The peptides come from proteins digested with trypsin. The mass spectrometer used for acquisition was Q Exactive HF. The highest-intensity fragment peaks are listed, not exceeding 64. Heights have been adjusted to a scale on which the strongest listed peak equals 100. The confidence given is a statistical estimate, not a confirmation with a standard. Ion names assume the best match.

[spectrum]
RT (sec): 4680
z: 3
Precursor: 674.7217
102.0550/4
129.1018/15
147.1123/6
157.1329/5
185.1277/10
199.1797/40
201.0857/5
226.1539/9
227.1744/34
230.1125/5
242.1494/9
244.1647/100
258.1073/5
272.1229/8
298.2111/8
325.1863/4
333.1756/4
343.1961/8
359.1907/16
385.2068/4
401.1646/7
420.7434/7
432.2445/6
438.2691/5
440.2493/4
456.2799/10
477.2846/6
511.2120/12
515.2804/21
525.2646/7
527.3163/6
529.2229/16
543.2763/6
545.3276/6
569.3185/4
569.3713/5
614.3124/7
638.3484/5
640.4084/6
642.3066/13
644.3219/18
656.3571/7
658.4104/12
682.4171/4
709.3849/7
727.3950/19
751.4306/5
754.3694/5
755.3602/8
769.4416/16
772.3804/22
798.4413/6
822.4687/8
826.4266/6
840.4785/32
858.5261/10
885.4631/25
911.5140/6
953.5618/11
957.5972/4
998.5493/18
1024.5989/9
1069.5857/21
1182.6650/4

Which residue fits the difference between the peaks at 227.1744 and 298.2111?
That is a gap of 71.0367, so it matches alanine (A) (residue mass 71.0371).

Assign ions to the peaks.
147.11: y1, 244.16: y2, 359.19: y3, 515.28: y5, 644.32: y6, 772.38: y7, 885.46: y8, 998.55: y9, 1069.59: y10, 1182.67: y11, 727.40: y14(2+), 227.17: b2, 298.21: b3, 456.28: b5, 769.44: b8, 840.48: b9, 953.56: b10, 1024.60: b11, 129.10: y1-H2O, 226.15: y2-H2O, 440.25: y4-H2O, 754.37: y7-H2O, 755.36: y7-NH3, 438.27: b5-H2O, 751.43: b8-H2O, 822.47: b9-H2O, 199.18: a2, 157.13: LA-CO internal, 185.13: LA internal, 201.09: AE internal, 230.11: ASA internal, 242.15: LQ internal, 258.11: QE internal, 272.12: AEA internal, 343.20: LASA internal, 385.21: ALAE internal, 401.16: EGVD internal, 102.06: E immonium

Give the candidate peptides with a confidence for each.
ILASALAEAIALLQEGVDPK
Estimated confidence: 99%

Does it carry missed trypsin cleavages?
No.

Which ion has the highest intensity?
You are looking at y2 at m/z 244.1647, which corresponds to the last 2 residues (PK), charge 1+.